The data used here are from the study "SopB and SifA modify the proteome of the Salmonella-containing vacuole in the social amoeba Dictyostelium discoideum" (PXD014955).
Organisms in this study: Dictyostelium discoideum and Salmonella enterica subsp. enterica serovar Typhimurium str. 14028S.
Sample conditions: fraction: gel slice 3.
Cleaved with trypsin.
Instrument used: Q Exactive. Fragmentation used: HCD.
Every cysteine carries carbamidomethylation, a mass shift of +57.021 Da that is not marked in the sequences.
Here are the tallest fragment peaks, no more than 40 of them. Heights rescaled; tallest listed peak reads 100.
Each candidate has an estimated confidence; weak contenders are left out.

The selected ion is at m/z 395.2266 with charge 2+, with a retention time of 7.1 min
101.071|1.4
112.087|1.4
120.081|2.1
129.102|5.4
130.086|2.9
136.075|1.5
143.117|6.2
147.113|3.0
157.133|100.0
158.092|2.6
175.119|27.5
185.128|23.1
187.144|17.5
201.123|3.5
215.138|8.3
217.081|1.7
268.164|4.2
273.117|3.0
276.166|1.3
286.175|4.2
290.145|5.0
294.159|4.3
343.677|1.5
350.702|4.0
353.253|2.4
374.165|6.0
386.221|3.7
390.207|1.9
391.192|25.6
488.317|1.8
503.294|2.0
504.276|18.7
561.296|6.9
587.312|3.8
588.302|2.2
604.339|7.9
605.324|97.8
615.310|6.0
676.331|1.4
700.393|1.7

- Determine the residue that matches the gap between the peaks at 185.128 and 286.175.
  The interval measures 101.047 and matches threonine (T), residue mass 101.048.

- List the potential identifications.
  AITLTN(+0.98)R
Certainty: 99%

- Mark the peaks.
  175.119 y1, 290.145 y2, 391.192 y3, 504.276 y4, 605.324 y5, 185.128 b2, 286.175 b3, 158.092 y1-NH3, 273.117 y2-NH3, 374.165 y3-NH3, 587.312 y5-H2O, 588.302 y5-NH3, 294.159 y5-H2O++, 700.393 y6-H2O, 350.702 y6-H2O++, 268.164 b3-H2O, 157.133 a2, 386.221 prec-H2O++, 187.144 internal IT-CO, 215.138 internal IT, 217.081 internal TN(+0.98), 112.087 R-NH3 immonium

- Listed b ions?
  b2 and b3.